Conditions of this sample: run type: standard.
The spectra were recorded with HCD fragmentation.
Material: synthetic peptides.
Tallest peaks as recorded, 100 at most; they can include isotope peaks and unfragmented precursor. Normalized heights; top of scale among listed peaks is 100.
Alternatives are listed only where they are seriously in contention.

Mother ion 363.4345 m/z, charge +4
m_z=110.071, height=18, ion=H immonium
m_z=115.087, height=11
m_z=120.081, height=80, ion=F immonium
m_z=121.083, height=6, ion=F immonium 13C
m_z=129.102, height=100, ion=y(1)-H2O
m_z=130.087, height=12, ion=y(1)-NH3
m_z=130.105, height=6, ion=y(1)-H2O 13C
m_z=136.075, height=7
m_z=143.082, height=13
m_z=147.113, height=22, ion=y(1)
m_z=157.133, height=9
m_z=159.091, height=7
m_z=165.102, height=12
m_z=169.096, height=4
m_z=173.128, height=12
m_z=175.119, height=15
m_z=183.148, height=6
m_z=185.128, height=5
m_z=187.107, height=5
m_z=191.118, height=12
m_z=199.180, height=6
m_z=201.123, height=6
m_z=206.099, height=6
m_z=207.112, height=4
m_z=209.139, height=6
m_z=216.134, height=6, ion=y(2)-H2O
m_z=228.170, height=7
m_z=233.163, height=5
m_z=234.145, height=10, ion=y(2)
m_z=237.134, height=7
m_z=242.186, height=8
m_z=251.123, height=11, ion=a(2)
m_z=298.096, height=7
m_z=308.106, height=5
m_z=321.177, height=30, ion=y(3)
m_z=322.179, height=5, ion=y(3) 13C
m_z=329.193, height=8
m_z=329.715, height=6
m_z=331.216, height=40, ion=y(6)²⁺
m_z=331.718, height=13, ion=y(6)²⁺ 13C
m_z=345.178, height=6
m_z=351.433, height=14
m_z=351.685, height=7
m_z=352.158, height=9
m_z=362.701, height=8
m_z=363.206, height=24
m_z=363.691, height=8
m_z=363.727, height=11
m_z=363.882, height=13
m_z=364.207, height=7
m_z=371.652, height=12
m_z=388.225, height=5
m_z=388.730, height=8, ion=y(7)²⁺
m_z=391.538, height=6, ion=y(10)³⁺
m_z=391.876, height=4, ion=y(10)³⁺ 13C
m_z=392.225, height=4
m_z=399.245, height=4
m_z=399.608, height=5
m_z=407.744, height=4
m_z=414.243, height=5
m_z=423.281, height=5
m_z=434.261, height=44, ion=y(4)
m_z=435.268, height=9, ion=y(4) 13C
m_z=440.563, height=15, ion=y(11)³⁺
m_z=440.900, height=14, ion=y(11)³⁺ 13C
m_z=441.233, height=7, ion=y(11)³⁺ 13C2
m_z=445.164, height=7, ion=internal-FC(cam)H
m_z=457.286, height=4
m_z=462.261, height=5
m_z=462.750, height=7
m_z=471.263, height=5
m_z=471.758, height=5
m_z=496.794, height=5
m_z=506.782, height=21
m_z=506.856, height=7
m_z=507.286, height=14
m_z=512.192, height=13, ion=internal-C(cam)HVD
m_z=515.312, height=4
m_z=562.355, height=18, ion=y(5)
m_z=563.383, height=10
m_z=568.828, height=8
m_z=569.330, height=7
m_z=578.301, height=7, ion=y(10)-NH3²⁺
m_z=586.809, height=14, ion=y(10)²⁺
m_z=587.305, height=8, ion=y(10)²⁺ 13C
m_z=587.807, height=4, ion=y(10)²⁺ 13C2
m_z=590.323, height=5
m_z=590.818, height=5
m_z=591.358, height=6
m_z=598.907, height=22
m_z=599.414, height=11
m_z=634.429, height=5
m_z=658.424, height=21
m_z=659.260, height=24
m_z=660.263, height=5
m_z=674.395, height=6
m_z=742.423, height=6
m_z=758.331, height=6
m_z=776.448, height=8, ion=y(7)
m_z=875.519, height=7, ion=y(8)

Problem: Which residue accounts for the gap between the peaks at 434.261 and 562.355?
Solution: Here the gap is 128.094, a match for lysine (K) with its residue mass of 128.095.

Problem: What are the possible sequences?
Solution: MFC(cam)HVDVKISSK
Conf.: confident

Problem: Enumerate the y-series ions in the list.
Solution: y1, y2, y3, y4, y5, y6, y7, y8, y10 and y11.

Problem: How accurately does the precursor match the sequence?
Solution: The calculated m/z is 363.4350, so the error is -1.3 ppm.

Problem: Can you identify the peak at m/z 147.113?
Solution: The ion observed at m/z 147.113 is y(1). It represents the last residue (K), charge 1+.